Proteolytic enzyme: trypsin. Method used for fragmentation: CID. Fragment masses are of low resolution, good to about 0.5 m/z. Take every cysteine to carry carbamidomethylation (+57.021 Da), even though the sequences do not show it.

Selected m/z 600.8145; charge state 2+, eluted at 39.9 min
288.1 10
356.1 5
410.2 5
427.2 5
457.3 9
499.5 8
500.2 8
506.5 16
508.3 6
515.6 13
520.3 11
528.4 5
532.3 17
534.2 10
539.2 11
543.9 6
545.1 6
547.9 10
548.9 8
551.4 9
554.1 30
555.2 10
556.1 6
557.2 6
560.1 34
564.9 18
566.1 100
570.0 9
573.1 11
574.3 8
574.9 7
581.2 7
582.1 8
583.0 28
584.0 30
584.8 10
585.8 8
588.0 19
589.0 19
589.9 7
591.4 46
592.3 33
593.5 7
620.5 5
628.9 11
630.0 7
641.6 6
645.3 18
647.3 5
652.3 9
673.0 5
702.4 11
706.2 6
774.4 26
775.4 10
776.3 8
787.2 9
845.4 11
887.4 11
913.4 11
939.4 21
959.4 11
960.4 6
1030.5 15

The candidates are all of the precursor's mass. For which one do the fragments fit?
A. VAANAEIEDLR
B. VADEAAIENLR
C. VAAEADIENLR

The answer is A.

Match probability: 0.99
Ions assigned: 288.1 [y(2)]; 356.1 [b(4)]; 410.2 [b(5)-NH3]; 427.2 [b(5)]; 532.3 [y(4)]; 539.2 [b(6)-NH3]; 551.4 [y(10)^2]; 591.4 [prec-H2O^2]; 645.3 [y(5)]; 652.3 [b(7)-NH3]; 774.4 [y(6)]; 775.4 [y(6)+i]; 845.4 [y(7)]; 913.4 [b(9)]; 959.4 [y(8)]; 960.4 [y(8)+i]; 1030.5 [y(9)]